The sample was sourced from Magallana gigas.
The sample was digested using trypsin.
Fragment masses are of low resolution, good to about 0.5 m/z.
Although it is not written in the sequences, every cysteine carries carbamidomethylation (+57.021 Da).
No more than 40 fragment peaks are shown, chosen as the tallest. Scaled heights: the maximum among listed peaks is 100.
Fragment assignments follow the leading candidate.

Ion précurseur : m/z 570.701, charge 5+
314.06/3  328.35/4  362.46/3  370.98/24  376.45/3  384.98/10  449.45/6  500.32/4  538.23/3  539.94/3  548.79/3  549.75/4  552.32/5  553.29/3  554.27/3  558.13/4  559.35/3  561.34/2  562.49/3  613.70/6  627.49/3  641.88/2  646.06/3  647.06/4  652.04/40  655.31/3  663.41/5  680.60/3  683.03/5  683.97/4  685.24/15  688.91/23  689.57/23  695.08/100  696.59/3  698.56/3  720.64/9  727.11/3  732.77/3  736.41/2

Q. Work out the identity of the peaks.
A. 384.98 -> b(7)^2+ or y(3), 500.32 -> y(4), 558.13 -> b(5), 652.04 -> y(17)^3+, 655.31 -> b(6), 688.91 -> y(18)-18^3+, 695.08 -> y(18)^3+, 720.64 -> y(12)^2+

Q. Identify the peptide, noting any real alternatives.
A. LSKDNPLENLNTAFDVAEKHLDIPR
Probability correct: 99%

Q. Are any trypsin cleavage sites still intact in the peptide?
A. 2 skipped, after K3 and K19.

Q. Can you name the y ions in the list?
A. y4, y12, y17 and y18.

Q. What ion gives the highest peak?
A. m/z 695.08 is identified as y(18)^3+, representing the last 18 residues (ENLNTAFDVAEKHLDIPR), charge 3+.